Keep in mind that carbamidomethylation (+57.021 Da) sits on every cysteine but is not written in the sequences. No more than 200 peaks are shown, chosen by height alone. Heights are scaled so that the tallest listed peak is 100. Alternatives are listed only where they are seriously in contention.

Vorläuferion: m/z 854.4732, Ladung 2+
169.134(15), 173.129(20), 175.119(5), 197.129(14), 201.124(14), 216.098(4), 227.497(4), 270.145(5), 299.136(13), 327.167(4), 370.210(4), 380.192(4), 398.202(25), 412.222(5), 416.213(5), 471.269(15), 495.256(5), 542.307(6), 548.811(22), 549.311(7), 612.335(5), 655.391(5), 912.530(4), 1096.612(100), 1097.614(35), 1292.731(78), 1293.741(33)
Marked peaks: 175.12 y1; 471.27 y5; 542.31 y6; 655.39 y7; 912.53 y10; 1096.61 y12; 548.81 y12^2; 1292.73 y14; 201.12 b2; 416.21 b5; 612.34 b7; 270.15 b3-18; 327.17 b4-18; 398.20 b5-18; 495.26 b6-18; 173.13 a2; 169.13 int(PV-28); 197.13 int(PV); 216.10 int(SGA); 549.31 y12^2 isotope; 1097.61 y12 isotope; 1293.74 y14 isotope
Candidate peptides:
- TVSGAPVPSGSILAPAGAR: 0.90
Mods: none
Chemical formula: C74H126N22O24
Precursor error: +0.2 ppm
Share of listed intensity explained: 94%
Bond coverage: 8 of 18
Taxon: Paracoccus denitrificans
Residues whose order the peaks leave open: T1-V2, S3-A5, P6-V7, P8-S9, G10-I12, P15-A18

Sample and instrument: This one is from Paracoccus denitrificans PD1222. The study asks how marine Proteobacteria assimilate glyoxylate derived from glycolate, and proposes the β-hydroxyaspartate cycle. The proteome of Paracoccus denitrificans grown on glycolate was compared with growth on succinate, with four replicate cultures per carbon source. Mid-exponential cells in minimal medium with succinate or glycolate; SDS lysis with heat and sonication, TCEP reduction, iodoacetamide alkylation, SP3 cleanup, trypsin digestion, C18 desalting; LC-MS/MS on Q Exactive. Experimental condition: strain: PD1222; material: cells; time: mid-exponential phase; extract: SDS lysate, tryptic peptides (SP3). The digesting enzyme was trypsin. The peptides were measured on Q Exactive.